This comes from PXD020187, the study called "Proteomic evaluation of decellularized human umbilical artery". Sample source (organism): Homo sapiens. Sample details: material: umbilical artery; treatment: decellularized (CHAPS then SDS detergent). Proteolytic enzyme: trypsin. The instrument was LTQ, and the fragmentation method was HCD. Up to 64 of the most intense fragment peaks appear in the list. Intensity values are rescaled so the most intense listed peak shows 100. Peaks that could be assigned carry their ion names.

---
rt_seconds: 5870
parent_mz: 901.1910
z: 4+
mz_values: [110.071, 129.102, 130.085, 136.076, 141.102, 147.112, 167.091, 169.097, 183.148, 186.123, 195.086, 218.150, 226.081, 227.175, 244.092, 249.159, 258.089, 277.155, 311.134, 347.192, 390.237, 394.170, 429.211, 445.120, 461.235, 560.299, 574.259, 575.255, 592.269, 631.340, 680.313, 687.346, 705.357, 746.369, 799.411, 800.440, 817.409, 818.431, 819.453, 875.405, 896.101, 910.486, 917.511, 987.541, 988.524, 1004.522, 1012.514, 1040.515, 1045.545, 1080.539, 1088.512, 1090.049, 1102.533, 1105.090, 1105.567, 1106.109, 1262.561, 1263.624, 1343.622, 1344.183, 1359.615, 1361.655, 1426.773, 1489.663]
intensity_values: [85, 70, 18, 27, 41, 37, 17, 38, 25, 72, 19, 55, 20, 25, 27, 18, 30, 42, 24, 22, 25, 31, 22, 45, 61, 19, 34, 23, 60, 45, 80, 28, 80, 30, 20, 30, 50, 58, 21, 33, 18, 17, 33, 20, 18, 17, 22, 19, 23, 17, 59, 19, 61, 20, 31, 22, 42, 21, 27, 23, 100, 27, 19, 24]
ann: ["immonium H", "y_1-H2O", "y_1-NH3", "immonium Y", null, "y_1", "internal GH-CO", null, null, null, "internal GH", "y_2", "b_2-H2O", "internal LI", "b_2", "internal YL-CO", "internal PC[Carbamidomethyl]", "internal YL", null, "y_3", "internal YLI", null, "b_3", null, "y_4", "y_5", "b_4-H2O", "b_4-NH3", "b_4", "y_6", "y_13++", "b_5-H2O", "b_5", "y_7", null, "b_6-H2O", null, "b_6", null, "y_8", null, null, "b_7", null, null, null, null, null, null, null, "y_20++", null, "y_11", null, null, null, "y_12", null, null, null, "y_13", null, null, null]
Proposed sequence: ENK[Carbamidomethyl]YLIVVTDGHPLEGYKEPC[Carbamidomethyl]GGLEDAVNEAK
Posterior probability: 0.75
Could also be: none close